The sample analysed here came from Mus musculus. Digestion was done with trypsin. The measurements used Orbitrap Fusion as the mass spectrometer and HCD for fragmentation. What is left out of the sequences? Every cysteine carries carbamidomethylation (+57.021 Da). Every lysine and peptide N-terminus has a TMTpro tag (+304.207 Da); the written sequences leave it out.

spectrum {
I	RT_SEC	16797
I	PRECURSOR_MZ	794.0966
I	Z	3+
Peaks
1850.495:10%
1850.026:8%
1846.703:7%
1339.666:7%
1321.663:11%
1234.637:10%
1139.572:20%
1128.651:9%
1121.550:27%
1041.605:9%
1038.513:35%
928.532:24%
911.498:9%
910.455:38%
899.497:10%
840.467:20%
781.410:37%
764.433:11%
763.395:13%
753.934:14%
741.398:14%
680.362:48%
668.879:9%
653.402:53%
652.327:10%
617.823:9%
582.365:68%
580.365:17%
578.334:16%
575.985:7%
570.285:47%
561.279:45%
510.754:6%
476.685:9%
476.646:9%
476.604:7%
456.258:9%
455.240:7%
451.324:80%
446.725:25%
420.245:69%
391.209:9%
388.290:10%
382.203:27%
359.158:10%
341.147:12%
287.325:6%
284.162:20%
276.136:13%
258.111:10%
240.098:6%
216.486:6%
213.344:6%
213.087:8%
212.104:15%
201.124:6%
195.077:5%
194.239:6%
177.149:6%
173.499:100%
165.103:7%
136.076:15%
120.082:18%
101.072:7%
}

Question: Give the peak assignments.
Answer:
451.324	y1 +K
582.365	y2 +M
653.402	y3 +A
928.532	y5 +FQ
1128.651	y7 +SL
420.245	b1 +D
680.362	b3 +PY
781.410	b4 +T
910.455	b5 +E
1038.513	b6 +Q
1139.572	b7 +T
764.433	y4-NH3
911.498	y5-NH3
456.258	y5-NH3++
763.395	b4-H2O
1121.550	b7-H2O
1234.637	b8-H2O
1321.663	b9-H2O
201.124	int. IS
240.098	int. EQ-H2O
258.111	int. EQ
276.136	int. FQ
341.147	int. TEQ-H2O
359.158	int. TEQ
101.072	Imm-Q
120.082	Imm-F
136.076	Imm-Y

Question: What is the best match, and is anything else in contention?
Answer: DPYTEQTISLFQAMK (0.99)

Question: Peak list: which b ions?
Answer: b1, b3, b4, b5, b6 and b7.

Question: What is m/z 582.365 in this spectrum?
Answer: For m/z 582.365, the assignment is y2: the last 2 residues (MK), charge 1+.